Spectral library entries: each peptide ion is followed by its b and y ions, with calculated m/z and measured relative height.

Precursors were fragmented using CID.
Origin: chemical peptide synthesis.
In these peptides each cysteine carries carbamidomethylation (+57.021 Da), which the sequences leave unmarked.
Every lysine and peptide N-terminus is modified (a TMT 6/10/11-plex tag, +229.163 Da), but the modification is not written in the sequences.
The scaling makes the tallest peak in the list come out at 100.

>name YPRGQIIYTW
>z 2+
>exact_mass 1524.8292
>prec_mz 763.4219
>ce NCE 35
Mass,abundance %,Ion
306.145,8.0,y(2)
393.234,11.0,b(1)
416.237,7.0,b(5)++
469.208,2.0,y(3)
472.779,22.0,b(6)++
490.286,3.0,b(2)
518.782,3.0,y(8)++
529.321,29.0,b(7)++
582.292,8.0,y(4)
610.853,60.0,b(8)++
646.387,10.0,b(3)
661.377,100.0,b(9)++
695.376,3.0,y(5)
703.409,3.0,b(4)
831.467,5.0,b(5)
944.552,8.0,b(6)
1036.557,1.0,y(8)
1057.636,22.0,b(7)
1133.610,20.0,y(9)
1220.699,16.0,b(8)
1321.747,6.0,b(9)
//

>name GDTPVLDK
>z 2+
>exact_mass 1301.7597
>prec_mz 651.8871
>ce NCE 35
Mass,abundance %,Ion
287.192,4.0,b(1)
376.276,100.0,y(1)
400.758,2.0,y(5)++
402.219,81.0,b(2)
491.303,15.0,y(2)
503.266,24.0,b(3)
604.387,13.0,y(3)
699.387,12.0,b(5)
703.455,4.0,y(4)
800.508,43.0,y(5)
812.472,12.0,b(6)
901.556,57.0,y(6)
927.498,86.0,b(7)
1016.583,3.0,y(7)
//

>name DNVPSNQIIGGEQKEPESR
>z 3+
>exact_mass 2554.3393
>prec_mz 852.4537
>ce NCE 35
Mass,abundance %,Ion
262.151,11.0,y(2)
345.197,14.0,b(1)
459.240,30.0,b(2)
487.777,2.0,y(6)++
488.246,34.0,y(4)
551.806,9.0,y(7)++
558.308,57.0,b(3)
616.328,2.0,y(8)++
617.289,6.0,y(5)
644.838,5.0,y(9)++
655.361,2.0,b(4)
673.349,15.0,y(10)++
729.891,16.0,y(11)++
742.393,6.0,b(5)
786.433,5.0,y(12)++
856.436,7.0,b(6)
907.484,4.0,y(14)++
951.000,5.0,y(15)++
970.036,18.0,b(14)++
974.547,5.0,y(6)
984.495,25.0,b(7)
999.526,100.0,y(16)++
1034.557,66.0,b(15)++
1049.061,13.0,y(17)++
1083.084,2.0,b(16)++
1097.579,22.0,b(8)
1102.605,6.0,y(7)
1106.082,28.0,y(18)++
1147.605,46.0,b(17)++
1191.121,18.0,b(18)++
1210.663,13.0,b(9)
1231.648,2.0,y(8)
1267.684,4.0,b(10)
1288.669,7.0,y(9)
1324.706,2.0,b(11)
1345.691,30.0,y(10)
1453.748,7.0,b(12)
1458.775,18.0,y(11)
1571.859,3.0,y(12)
1581.807,2.0,b(13)
1998.045,1.0,y(16)
//

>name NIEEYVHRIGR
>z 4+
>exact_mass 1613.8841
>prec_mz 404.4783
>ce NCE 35
Mass,abundance %,Ion
175.119,1.0,y(1)
213.466,1.0,y(5)+++
232.140,1.0,y(2)
246.489,1.0,y(6)+++
251.166,4.0,y(4)++
300.844,11.0,y(7)+++
319.696,20.0,y(5)++
344.213,30.0,b(1)
345.224,6.0,y(3)
369.230,29.0,y(6)++
386.872,5.0,y(9)+++
424.567,5.0,y(10)+++
450.762,79.0,y(7)++
457.297,67.0,b(2)
461.924,2.0,b(9)+++
515.283,100.0,y(8)++
557.790,1.0,b(7)++
579.804,19.0,y(9)++
586.340,15.0,b(3)
715.382,7.0,b(4)
878.446,1.0,b(5)
//